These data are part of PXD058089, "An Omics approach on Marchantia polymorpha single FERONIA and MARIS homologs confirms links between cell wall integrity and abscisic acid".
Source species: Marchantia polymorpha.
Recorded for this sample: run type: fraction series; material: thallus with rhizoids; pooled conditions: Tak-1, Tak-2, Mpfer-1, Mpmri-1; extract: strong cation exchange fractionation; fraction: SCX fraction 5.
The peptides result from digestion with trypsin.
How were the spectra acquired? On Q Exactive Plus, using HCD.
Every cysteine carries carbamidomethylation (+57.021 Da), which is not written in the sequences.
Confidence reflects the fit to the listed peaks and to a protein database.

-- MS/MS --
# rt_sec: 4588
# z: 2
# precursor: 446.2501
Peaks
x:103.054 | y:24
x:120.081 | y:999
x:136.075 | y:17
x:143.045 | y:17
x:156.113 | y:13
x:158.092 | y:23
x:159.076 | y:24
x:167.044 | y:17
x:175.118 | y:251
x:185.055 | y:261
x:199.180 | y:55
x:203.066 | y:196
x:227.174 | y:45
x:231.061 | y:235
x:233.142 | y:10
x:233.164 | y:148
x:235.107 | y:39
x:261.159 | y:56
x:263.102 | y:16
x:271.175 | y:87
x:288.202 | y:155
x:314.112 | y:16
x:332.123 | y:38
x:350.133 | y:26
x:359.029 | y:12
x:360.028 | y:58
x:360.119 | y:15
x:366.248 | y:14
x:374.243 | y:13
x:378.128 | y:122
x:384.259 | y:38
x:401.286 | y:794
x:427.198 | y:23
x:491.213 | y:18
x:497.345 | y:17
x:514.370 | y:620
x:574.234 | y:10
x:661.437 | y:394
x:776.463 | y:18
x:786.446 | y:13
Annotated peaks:
- 175.118: y1 +R
- 288.202: y2 +I
- 401.286: y3 +I
- 514.370: y4 +I
- 661.437: y5 +F
- 776.463: y6 +D
- 231.061: b2 +DD
- 378.128: b3 +F
- 491.213: b4 +I
- 158.092: y1-NH3
- 271.175: y2-NH3
- 384.259: y3-NH3
- 497.345: y4-NH3
- 360.119: b3-H2O
- 203.066: a2
- 350.133: a3
- 199.180: int(II-CO)
- 227.174: int(II)
- 233.164: int(FI-CO)
- 235.107: int(DF-CO)
- 261.159: int(FI)
- 263.102: int(DF)
- 374.243: int(FII)
- 120.081: imm F
Proposed peptide: DDFIIIR
Confidence in the match: confident
Modifications: none; Formula: C41H66N10O12; Explained intensity: 89%; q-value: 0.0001; Neutral mass: 890.486 Da; Stretches of unproven order: none